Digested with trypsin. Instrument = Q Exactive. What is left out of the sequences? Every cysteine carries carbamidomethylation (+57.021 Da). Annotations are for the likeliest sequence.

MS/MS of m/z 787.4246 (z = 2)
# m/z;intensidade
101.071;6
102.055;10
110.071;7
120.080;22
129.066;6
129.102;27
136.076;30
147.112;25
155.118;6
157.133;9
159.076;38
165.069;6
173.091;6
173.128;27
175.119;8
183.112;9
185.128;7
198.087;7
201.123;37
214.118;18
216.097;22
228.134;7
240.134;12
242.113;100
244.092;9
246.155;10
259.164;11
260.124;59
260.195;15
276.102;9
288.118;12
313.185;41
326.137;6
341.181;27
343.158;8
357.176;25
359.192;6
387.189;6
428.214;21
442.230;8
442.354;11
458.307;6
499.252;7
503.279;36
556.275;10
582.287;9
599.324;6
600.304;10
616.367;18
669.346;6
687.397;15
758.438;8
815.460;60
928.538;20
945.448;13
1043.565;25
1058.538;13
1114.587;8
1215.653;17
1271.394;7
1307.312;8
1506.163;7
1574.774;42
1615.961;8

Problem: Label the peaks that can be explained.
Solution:
147.112	y1
260.195	y2
503.279	y4
616.367	y5
687.397	y6
758.438	y7
815.460	y8
928.538	y9
1043.565	y10
1215.653	y12
159.076	b2
260.124	b3
359.192	b4
129.102	y1-H2O
599.324	y12-H2O²⁺
242.113	b3-H2O
341.181	b4-H2O
442.230	b5-H2O
101.071	internal GA-CO
129.066	internal GA
157.133	internal AI-CO
173.091	internal TA
173.128	internal TV-CO
183.112	internal TV-H2O
185.128	internal AI
201.123	internal TV
216.097	internal NE-CO
228.134	internal IN
244.092	internal NE
288.118	internal TAD
313.185	internal IGAA
357.176	internal INE
387.189	internal VTAD
428.214	internal AINE
102.055	Imm-E

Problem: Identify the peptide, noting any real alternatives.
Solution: TGTVTADIGAAINELK
Est. probability: 99%

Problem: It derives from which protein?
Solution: Large ribosomal subunit protein uL1 (rplA, A0AA87NLR8, Treponema medium), residues 138 to 153.

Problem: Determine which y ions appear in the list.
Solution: y1, y2, y4, y5, y6, y7, y8, y9, y10 and y12.

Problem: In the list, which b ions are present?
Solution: b2, b3 and b4.